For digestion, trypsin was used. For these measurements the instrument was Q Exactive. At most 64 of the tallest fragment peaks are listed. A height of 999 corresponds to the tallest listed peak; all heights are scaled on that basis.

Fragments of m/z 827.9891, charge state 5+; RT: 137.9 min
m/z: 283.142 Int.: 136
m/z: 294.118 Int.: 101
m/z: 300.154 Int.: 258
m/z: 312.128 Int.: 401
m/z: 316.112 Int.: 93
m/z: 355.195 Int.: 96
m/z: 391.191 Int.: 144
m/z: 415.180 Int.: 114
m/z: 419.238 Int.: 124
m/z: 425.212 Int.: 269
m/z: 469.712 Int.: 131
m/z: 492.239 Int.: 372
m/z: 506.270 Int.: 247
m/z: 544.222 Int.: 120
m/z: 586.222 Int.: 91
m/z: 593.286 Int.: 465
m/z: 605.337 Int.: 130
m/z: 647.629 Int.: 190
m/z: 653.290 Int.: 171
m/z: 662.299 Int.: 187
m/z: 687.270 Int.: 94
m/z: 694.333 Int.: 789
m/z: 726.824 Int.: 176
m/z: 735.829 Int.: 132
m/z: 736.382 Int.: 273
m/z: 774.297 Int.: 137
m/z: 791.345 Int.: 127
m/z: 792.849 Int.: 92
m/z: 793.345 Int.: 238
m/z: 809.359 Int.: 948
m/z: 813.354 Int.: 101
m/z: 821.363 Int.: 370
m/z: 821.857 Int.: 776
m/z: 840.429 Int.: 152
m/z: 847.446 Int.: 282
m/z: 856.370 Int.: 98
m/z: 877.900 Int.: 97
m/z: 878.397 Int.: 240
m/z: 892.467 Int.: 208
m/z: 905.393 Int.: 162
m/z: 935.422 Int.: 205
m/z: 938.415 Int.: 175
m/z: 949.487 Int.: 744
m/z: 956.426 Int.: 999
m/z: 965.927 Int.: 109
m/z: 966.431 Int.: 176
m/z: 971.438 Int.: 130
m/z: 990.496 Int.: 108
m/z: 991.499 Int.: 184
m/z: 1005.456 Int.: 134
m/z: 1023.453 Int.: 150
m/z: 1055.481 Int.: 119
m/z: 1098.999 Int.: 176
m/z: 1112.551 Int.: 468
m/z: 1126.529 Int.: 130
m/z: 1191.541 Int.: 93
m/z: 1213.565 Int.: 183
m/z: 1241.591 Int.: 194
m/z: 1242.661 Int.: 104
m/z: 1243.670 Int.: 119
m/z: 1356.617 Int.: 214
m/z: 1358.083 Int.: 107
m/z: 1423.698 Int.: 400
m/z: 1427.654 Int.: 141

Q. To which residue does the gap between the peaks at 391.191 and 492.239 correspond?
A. Between the peaks lies a gap of 101.048, matching threonine (T), for which the residue mass is 101.048.

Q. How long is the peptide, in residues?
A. 39 residues in total.

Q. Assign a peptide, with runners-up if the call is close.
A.
1. SSHISLNTHDSGSFNGLNASTGDEHFPISGIFDTTTESR - probable, 90%

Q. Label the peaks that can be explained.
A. 391.191 (y3); 492.239 (y4); 593.286 (y5); 694.333 (y6); 809.359 (y7); 956.426 (y8); 1126.529 (y10); 1213.565 (y11); 1423.698 (y13); 1055.481 (y19^2+); 1098.999 (y20^2+); 1191.541 (y22^2+); 312.128 (b3); 425.212 (b4); 662.299 (b13^2+); 735.829 (b14^2+); 792.849 (b15^2+); 821.363 (b16^2+); 877.900 (b17^2+); 791.345 (y7-H2O); 938.415 (y8-H2O); 469.712 (y8-H2O^2+); 294.118 (b3-H2O); 653.290 (b13-H2O^2+); 726.824 (b14-H2O^2+); 355.195 (int PISG)

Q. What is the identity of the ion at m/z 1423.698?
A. m/z 1423.698 corresponds to y13, i.e. the last 13 residues (PISGIFDTTTESR), charge 1+.

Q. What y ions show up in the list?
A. y3, y4, y5, y6, y7, y8, y10, y11, y13, y19, y20 and y22.

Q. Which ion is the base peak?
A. You are looking at y8 at m/z 956.426, which corresponds to the last 8 residues (FDTTTESR), charge 1+.